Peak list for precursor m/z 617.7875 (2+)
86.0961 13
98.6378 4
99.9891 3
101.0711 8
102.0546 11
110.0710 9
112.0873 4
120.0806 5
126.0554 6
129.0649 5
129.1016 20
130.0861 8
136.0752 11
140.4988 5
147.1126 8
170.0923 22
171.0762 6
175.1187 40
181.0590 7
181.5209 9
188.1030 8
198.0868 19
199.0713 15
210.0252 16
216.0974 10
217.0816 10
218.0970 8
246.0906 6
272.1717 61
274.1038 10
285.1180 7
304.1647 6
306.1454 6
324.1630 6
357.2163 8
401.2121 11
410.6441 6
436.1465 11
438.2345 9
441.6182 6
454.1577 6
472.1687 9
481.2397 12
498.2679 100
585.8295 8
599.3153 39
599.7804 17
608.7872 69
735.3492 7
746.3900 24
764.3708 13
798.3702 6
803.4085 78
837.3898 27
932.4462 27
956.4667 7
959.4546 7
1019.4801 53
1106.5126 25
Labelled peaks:
175.1187 → y1
304.1647 → y2
401.2121 → y3
498.2679 → y4
599.3153 → y5
746.3900 → y6
803.4085 → y7
932.4462 → y8
1019.4801 → y9
1106.5126 → y10
216.0974 → b2
481.2397 → y4-NH3
198.0868 → b2-H2O
199.0713 → b2-NH3
285.1180 → b3-H2O
472.1687 → b5-NH3
101.0711 → a1
188.1030 → a2
608.7872 → precursor-H2O 2+
217.0816 → internal-SE
274.1038 → internal-SEG
306.1454 → internal-GFT
102.0546 → immonium E
112.0873 → immonium R-NH3
120.0806 → immonium F
Top hit: QSSEGFTPPER (secure)
Chemical formula: C52H79N15O20
Mass error: -1.7 ppm
Intensity explained: 62%
Backbone bonds with an ion: 10 of 10
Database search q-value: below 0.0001
From protein: MIF4G domain-containing protein (TGME49_254940, S8GIF7)
Neutral mass: 1233.560 Da
Order not fixed by the main ion series: none

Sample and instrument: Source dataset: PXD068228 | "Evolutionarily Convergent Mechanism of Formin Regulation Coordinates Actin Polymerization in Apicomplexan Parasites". The sample was obtained from Toxoplasma gondii ME49. The study asks how formin 1 (FRM1) in Toxoplasma gondii is positioned at the parasite apex and regulated during the switch from intracellular replication to motility. Proteins bound to beads, likely co-purifying with FRM1, were identified by mass spectrometry; this revealed a complex with a protein methyltransferase. Proteolytic enzyme: trypsin. Instrument for these spectra: Orbitrap Eclipse.